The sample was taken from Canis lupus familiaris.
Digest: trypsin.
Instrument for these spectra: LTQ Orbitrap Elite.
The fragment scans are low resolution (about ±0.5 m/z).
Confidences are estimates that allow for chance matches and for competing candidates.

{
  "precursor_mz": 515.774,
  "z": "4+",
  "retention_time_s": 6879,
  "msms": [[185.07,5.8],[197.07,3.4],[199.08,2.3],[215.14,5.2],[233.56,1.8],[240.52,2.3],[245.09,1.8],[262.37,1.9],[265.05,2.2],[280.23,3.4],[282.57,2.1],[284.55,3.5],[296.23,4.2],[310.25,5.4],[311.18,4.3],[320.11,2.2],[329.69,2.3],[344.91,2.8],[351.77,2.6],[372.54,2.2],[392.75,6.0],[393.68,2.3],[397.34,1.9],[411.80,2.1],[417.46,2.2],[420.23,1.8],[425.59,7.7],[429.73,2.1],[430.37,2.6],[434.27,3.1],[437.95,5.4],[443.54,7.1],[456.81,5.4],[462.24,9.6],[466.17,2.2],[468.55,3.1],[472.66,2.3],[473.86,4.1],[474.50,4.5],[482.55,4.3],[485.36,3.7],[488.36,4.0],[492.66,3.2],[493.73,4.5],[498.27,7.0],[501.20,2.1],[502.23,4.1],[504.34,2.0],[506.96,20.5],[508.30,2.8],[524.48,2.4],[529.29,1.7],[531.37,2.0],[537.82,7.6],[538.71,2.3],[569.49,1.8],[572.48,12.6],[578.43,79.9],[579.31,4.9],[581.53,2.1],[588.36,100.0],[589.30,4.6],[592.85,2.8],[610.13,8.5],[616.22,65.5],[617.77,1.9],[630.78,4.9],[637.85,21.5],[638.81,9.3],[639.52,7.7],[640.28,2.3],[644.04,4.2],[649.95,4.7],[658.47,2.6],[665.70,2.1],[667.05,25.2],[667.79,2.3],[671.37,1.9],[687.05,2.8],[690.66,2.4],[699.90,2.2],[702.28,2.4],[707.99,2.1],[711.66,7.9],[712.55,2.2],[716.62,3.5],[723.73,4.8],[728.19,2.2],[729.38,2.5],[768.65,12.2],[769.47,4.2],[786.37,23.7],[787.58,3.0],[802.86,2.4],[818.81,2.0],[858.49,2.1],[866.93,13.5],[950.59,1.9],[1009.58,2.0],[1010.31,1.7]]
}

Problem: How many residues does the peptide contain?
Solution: It contains 18 residues.

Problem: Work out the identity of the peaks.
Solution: y10^2 at 588.36, y11^2 at 637.85, y15^2 at 866.93, y15^3 at 578.43, y16^3 at 616.22, b2 at 215.14, b5 at 524.48, b6 at 639.52, b7 at 786.37, y15-H2O^3 at 572.48, y16-H2O^3 at 610.13, b7-H2O or y13^2 at 768.65

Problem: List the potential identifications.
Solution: ITLPVDFVTAEKFDEHAK
Conf.: firm
Close rivals: nothing close